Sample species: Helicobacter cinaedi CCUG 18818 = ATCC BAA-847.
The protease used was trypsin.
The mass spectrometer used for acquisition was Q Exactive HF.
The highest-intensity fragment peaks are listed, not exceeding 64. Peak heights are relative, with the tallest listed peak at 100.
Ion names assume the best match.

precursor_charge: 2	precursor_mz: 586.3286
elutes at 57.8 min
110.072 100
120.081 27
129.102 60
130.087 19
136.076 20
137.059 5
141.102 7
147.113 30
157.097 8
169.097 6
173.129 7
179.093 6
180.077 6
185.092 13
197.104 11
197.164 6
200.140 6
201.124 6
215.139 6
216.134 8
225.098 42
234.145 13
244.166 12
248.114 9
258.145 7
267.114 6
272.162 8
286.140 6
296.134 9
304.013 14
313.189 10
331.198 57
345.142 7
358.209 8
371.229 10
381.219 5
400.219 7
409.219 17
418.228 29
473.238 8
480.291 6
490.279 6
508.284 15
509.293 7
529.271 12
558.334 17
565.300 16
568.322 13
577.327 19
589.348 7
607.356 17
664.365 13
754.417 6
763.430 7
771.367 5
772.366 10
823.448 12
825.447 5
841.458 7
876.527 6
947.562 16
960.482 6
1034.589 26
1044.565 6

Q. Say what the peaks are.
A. 110.072 is Imm-H; 120.081 is Imm-F; 129.102 is y1-H2O; 130.087 is y1-NH3; 147.113 is y1; 157.097 is int(SP-CO); 185.092 is int(SP); 197.104 is a2; 216.134 is y2-H2O; 225.098 is b2; 234.145 is y2; 272.162 is int(SAL); 296.134 is b3; 313.189 is y3-H2O; 331.198 is y3; 371.229 is int(SALV); 400.219 is y4-H2O; 409.219 is b4; 418.228 is y4; 480.291 is a5; 490.279 is b5-H2O; 508.284 is b5; 565.300 is y5; 577.327 is precursor-H2O++; 589.348 is b6-H2O; 607.356 is b6; 664.365 is y6; 754.417 is b7; 763.430 is y7; 823.448 is b8-H2O; 841.458 is b8; 876.527 is y8; 947.562 is y9; 1034.589 is y10

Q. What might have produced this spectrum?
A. HSALVVFSPSK (prob. 99%)

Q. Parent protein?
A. Diguanylate cyclase (GGDEF) domain protein (HCBAA847_0436, A0AAI8MLB4), residues 229 to 239.

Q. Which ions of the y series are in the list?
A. y1, y2, y3, y4, y5, y6, y7, y8, y9 and y10.

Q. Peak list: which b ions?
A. b2, b3, b4, b5, b6, b7 and b8.